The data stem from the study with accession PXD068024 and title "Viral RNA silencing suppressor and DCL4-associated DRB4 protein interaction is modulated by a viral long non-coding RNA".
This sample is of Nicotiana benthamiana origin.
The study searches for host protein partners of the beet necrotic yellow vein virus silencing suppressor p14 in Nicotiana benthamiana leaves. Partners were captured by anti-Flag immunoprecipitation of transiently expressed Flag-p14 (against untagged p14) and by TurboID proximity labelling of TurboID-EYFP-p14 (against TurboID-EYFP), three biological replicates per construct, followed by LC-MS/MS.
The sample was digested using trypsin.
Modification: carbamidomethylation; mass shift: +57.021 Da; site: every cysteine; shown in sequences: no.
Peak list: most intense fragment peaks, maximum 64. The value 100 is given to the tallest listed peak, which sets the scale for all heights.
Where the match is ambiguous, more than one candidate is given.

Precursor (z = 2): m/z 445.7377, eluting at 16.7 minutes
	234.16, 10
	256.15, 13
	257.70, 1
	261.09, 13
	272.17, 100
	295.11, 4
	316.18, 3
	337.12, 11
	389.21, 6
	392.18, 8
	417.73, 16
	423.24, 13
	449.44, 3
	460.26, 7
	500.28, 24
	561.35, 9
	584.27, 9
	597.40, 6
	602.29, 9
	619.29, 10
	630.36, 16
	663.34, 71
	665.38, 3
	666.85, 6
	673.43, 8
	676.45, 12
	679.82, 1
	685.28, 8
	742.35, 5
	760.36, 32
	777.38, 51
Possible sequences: {"INYLDPR": "95%"}
Intensity explained: 61%
Fragment ions: 272.17 y2+, 392.18 internal YLD, 500.28 y4+, 602.29 b5-NH3+, 663.34 y5+, 760.36 y6-NH3+, 777.38 y6+